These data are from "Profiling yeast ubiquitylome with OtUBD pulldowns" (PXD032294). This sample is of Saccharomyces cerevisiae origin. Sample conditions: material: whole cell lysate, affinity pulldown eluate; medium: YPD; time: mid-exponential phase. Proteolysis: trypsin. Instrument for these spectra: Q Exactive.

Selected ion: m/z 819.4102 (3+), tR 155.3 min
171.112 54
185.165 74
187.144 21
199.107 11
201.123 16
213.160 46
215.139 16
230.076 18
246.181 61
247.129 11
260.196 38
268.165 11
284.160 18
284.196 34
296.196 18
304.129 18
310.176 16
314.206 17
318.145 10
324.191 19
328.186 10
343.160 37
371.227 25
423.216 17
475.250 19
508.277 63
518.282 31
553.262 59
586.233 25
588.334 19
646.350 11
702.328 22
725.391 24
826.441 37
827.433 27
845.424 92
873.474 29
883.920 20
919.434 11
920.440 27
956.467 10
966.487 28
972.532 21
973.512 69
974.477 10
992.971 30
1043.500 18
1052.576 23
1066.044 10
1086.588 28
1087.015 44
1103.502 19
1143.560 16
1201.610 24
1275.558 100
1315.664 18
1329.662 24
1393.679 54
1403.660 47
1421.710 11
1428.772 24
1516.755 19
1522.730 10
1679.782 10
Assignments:
* 260.196 = y2 +IK
* 518.282 = y4 +EE
* 845.424 = y7 +PTE
* 423.216 = y7²⁺
* 974.477 = y8 +E
* 1103.502 = y9 +E
* 1275.558 = y11 +GD
* 1403.660 = y12 +K
* 702.328 = y12²⁺
* 1516.755 = y13 +L
* 1679.782 = y14 +Y
* 883.920 = y15²⁺ +S
* 919.434 = y16²⁺ +A
* 992.971 = y17²⁺ +F
* 1043.500 = y18²⁺ +T
* 1087.015 = y19²⁺ +S
* 1143.560 = y20²⁺ +L
* 171.112 = b2 +GL
* 284.196 = b3 +L
* 371.227 = b4 +S
* 956.467 = y8-H2O
* 296.196 = LLS-H2O internal
* 314.206 = LLS internal
* 586.233 = PTEEE internal
Top candidate: GLLSTFASYLKGDEEPTEEEIK 99%
Molecular formula: C109H170N24O40; Precursor error: +3.3 ppm; Explained intensity: 40%; Backbone bonds with an ion: 15 of 21; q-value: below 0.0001; Precursor neutral mass: 2455.209 Da; Order not shown by the fragments: G1-L2, G12-D13, P16-E18, I21-K22